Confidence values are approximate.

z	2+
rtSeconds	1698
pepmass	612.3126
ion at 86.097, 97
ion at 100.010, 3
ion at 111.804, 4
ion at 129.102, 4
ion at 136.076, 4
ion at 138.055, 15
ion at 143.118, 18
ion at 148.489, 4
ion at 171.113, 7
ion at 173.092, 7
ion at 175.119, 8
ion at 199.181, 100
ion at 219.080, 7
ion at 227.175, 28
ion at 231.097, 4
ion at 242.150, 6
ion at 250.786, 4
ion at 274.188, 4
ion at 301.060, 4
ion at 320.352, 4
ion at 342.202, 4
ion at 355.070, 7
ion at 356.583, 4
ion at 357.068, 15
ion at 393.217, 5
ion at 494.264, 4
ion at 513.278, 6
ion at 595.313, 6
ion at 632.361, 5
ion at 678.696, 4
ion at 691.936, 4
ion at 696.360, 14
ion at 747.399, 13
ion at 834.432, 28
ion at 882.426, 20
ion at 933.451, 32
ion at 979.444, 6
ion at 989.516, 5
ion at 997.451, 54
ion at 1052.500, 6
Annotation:
393.217  y3
494.264  y4
595.313  y5
696.360  y6
882.426  y8
997.451  y9
227.175  b2
342.202  b3
129.102  y1-H2O
632.361  y6-CH4SO
933.451  y9-CH4SO
979.444  y9-H2O
199.181  a2
231.097  ET internal
86.097  immonium L/I
Match: LLDGETTTM(ox)VK 99%
Formula: C51H90N12O20S; Monoisotopic mass: 1222.6115 Da; Error: -0.7 ppm; Protein's organism: Synechocystis sp.; Measured neutral mass: 1222.611 Da

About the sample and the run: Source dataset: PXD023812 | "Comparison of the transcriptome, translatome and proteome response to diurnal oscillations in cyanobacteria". The sample comes from Synechocystis sp. PCC 6803 substr. GT-I. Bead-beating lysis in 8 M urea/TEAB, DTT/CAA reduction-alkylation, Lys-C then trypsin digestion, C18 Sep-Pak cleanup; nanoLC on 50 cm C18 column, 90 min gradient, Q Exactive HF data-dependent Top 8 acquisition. Cleaved with trypsin. Spectra were acquired by HCD fragmentation; the instrument was Q Exactive HF.